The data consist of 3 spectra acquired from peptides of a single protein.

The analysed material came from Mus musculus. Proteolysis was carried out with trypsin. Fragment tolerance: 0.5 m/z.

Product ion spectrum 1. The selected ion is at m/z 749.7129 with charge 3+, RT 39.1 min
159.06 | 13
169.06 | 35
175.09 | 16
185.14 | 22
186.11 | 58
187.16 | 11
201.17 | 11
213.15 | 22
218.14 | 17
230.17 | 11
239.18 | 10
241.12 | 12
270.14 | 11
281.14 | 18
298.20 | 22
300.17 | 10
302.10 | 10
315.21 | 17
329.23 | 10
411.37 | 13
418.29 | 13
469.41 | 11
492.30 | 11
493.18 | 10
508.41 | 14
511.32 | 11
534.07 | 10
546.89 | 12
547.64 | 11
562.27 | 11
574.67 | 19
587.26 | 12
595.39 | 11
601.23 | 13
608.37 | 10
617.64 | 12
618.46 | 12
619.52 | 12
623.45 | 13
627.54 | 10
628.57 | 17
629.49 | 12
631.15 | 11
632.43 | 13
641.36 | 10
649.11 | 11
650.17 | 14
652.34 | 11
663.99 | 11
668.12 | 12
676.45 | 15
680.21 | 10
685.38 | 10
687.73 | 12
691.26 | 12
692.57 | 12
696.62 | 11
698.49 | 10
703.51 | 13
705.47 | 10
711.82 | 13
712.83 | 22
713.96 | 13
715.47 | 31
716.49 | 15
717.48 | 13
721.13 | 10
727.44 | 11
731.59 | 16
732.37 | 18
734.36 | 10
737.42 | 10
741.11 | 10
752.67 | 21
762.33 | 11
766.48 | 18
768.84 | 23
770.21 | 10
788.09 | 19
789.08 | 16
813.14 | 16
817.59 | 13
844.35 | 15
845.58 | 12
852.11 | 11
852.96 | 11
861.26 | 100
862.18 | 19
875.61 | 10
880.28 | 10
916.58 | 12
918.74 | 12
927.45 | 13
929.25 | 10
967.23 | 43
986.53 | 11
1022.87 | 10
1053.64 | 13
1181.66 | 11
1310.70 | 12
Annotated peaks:
169.06  b2-NH3
186.11  b2
218.14  y2
315.21  b3
329.23  y3-H2O
418.29  y4
534.07  b10^2
768.84  y13^2
861.26  y15^2
916.58  y8
918.74  y16^2
967.23  y17^2
1053.64  y9
1181.66  y10
1310.70  y11
Likeliest peptide: GQEPDPSLLEQHKQLEAEAK [99%]

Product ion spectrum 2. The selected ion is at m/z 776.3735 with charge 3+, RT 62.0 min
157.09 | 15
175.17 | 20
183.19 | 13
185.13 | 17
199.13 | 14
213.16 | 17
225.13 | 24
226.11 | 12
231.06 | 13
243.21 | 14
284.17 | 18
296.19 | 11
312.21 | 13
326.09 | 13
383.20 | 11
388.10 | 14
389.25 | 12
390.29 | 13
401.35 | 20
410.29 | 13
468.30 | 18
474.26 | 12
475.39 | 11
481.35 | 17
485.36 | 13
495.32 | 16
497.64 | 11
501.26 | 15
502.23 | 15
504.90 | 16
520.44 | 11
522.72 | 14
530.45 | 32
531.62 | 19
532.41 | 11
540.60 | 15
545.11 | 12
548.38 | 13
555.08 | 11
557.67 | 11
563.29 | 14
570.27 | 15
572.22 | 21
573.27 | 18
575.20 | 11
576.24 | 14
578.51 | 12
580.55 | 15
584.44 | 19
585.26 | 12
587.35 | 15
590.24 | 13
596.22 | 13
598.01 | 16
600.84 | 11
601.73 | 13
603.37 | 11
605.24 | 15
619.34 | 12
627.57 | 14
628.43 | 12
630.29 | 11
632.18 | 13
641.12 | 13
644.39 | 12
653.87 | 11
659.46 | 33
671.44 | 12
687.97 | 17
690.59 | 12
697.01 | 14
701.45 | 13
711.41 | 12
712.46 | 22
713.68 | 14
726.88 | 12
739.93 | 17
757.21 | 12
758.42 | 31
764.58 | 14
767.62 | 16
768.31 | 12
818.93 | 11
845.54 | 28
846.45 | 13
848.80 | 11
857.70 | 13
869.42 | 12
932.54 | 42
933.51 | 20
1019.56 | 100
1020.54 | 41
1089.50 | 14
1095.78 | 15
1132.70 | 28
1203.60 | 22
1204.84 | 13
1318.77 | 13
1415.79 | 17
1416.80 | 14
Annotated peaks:
175.17  y1
225.13  b2
383.20  a3
401.35  y3
468.30  b4
530.45  y4
659.46  y5
711.41  b6
845.54  y6
846.45  y6 M+1
932.54  y7
933.51  y7 M+1
1019.56  y8
1095.78  y19^2
1132.70  y9
1203.60  y10
1318.77  y11
1415.79  y12
1416.80  y12 M+1
Likeliest peptide: HSWGKDNSPDALSSWEELLR [99%]

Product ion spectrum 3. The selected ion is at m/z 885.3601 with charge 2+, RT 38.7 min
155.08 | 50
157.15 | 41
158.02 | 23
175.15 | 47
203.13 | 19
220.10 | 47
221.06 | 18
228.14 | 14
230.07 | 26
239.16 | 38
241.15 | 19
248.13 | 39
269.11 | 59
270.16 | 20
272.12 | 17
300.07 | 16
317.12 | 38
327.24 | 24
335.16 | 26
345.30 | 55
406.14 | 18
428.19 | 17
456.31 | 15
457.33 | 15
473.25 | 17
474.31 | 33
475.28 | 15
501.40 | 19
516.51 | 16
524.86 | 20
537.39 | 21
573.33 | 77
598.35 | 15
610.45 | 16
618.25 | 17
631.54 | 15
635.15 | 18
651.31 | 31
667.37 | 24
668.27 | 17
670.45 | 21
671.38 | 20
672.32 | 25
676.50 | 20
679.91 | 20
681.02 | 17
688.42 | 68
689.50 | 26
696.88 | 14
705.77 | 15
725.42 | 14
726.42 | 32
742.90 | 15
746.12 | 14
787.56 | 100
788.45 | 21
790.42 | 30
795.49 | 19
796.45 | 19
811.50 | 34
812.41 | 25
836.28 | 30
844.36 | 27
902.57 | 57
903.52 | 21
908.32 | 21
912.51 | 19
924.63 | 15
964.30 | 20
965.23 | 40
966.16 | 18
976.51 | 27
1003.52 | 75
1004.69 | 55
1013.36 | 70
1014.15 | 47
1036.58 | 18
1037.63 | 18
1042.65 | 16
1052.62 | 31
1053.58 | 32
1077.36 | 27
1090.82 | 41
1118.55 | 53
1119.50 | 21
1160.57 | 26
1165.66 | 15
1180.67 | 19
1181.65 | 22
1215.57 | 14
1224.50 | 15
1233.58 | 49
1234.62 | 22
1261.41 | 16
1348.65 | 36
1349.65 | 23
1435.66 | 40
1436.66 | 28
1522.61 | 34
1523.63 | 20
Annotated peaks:
157.15  y1-H2O
175.15  y1
220.10  a2
230.07  b2-H2O
248.13  b2
317.12  b3-H2O
327.24  y3-H2O
335.16  b3
345.30  y3
456.31  y4-H2O
474.31  y4
573.33  y5
688.42  y6
689.50  y6 M+1
787.56  y7
788.45  y7 M+1
902.57  y8
903.52  y8 M+1
1003.52  y9
1004.69  y9 M+1
1118.55  y10
1119.50  y10 M+1
1215.57  y11-H2O
1233.58  y11
1234.62  y11 M+1
1348.65  y12
1349.65  y12 M+1
1435.66  y13
1436.66  y13 M+1
1522.61  y14
1523.63  y14 M+1
Likeliest peptide: C(+57.02)SSSDDDTDVDVEGLR [99%]

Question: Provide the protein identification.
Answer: Pre-B-cell leukemia transcription factor-interacting protein 1 (Pbxip1, Q3TVI8).

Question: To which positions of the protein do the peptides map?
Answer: CSSSDDDTDVDVEGLR (141-156), GQEPDPSLLEQHKQLEAEAK (373-392), HSWGKDNSPDALSSWEELLR (556-575).

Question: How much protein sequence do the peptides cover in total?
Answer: Coverage 8% (56/727 residues).